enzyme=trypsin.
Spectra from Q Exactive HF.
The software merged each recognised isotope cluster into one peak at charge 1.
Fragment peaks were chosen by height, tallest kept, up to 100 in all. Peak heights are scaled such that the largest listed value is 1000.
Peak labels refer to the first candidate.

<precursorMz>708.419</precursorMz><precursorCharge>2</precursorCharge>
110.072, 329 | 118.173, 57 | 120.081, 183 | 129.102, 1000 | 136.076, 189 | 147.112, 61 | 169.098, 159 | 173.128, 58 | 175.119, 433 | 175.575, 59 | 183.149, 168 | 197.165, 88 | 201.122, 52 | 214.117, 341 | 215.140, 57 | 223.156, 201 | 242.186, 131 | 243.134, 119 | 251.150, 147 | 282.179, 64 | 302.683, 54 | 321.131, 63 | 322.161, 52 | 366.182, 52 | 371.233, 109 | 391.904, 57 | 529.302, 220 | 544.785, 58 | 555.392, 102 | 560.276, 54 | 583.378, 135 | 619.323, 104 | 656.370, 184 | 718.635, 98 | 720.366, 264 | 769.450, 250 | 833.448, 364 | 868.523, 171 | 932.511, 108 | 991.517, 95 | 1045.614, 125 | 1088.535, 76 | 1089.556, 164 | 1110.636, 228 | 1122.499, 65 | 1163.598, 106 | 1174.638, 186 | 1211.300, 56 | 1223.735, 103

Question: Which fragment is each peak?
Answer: 175.12 [y1 +R] | 619.32 [y5] | 720.37 [y6 +T] | 833.45 [y7 +I] | 932.51 [y8 +V] | 1045.61 [y9 +L] | 1174.64 [y10 +E] | 242.19 [b2 +KI] | 371.23 [b3 +E] | 583.38 [b5 +LV] | 656.37 [y6-CH4SO] | 769.45 [y7-CH4SO] | 868.52 [y8-CH4SO] | 1223.74 [y11-CH4SO]

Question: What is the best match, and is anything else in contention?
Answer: KIELVITSPLM(+15.99)R
Match confidence: 99%
Could also be: none close

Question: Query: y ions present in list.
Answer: y1, y5, y6, y7, y8, y9 and y10.

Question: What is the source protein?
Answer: Phosphoglycerate mutase-like protein (LOC100824766, I1IVZ3), residues 127 to 138.

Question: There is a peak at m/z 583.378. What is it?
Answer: Peak at m/z 583.378, assigned b5: the first 5 residues (KIELV), charge 1+.